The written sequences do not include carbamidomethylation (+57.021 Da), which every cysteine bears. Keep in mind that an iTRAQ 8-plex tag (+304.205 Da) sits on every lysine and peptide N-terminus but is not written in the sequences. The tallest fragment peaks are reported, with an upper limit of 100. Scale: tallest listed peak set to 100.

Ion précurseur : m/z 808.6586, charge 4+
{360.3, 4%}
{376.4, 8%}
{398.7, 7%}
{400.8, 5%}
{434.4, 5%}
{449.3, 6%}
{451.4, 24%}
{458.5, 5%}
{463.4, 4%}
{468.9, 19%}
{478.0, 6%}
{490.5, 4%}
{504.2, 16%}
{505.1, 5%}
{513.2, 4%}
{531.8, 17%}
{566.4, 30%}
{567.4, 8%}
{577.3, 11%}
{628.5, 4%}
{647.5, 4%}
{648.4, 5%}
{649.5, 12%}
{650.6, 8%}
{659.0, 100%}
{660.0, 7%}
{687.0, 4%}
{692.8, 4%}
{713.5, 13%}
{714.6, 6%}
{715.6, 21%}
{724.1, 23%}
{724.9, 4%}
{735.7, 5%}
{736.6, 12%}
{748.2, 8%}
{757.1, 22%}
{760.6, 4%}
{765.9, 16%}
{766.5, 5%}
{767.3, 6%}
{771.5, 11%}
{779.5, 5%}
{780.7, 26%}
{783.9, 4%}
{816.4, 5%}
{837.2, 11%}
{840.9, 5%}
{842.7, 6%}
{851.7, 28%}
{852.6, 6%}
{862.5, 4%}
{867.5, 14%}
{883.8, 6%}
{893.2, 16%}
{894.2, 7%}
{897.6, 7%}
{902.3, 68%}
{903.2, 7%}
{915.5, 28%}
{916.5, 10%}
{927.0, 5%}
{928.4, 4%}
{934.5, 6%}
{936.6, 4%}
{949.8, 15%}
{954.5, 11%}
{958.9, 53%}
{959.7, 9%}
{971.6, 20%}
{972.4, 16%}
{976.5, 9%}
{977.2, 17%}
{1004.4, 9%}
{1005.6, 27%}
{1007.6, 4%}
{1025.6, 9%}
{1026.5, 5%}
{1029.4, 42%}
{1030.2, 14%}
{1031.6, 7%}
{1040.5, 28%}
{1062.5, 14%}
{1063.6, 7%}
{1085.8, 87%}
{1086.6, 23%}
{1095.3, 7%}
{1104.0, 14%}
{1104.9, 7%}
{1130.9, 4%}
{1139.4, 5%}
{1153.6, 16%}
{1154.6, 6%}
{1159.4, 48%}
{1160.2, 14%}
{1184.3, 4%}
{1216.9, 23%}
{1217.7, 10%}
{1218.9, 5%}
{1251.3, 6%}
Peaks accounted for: y1 +K 451.4, y2 +D 566.4, y3 +M(ox) 713.5, y5 +DS 915.5, y6 +F 1062.5, y6++ 531.8, y9++ +RDL 724.1, y10++ +L 780.7, y12++ +AA 851.7, y13++ +T 902.3, y14++ +I 958.9, y15++ +Y 1040.5, y16++ +Q 1104.0, y16+++ 736.6, b1 +A 376.4, b2 +S 463.4, b4 +GE 649.5, b6 +M(ox)A 867.5, b7 +S 954.5, b8 +A 1025.6, b9 +Q 1153.6, b10++ +Y 659.0, b12++ +IT 765.9, b14++ +AA 837.2, b16++ +LR 971.6, b17++ +D 1029.4, b18++ +L 1085.8, b19++ +F 1159.4, b20++ +D 1216.9, b12-H2O++ 757.1, y2 13C 567.4, y3 13C 714.6, y5 13C 916.5, b8 13C 1026.5, y6 13C 1063.6, b9 13C 1154.6
Potential peptides:
1) ASGEM(ox)ASAQYITAALRDLFDSM(ox)DK, 99%
Modified residues: oxidation on M5 and oxidation on M22
Explained intensity: 63%
Cleavages seen: 20 of 23
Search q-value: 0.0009
Protein: Ubiquitin carboxyl-terminal hydrolase (Usp14, Q5U2N2)
Measured neutral mass: 3230.605 Da

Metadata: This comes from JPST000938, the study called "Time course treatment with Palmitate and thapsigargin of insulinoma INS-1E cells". organism=Rattus rattus. The sample: material: INS-1E insulinoma cells; strain: INS-1E. Enzymatic digestion was performed using trypsin. Data were collected with CID fragmentation on LTQ Orbitrap Velos. Fragments were measured at unit resolution, so match them within 0.5 m/z.